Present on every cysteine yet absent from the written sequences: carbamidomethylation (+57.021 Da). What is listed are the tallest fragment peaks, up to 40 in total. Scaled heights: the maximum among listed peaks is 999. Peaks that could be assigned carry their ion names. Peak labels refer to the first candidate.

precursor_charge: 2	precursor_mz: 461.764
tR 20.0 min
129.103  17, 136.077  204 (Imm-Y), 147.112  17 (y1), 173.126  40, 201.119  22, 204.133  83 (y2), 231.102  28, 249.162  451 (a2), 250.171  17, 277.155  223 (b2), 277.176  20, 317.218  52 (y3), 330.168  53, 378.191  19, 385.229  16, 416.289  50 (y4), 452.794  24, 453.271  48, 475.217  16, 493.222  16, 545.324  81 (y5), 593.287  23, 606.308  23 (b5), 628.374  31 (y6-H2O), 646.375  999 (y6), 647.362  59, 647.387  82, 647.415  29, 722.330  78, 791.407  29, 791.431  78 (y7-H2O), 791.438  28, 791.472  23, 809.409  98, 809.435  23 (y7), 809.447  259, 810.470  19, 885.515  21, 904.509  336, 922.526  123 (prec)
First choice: LYTEVIGK
Match confidence: 99%
Formula: C43H71N9O13; Backbone bonds with an ion: 7 of 7

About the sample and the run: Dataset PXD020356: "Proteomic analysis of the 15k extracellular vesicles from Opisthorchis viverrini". Sample species: Opisthorchis viverrini. The study characterises the proteome of the larger extracellular vesicles (microvesicles pelleting at 15,000 g) released by the liver fluke Opisthorchis viverrini. Vesicles were split into surface-exposed peptides, luminal cargo and membrane-associated proteins, and each fraction was analysed by LC-MS/MS. The sample: material: extracellular vesicles pelleting at 15,000 g (microvesicles); extract: EV cargo (luminal) proteins. The proteins were cleaved with trypsin. For these measurements the instrument was TripleTOF 6600.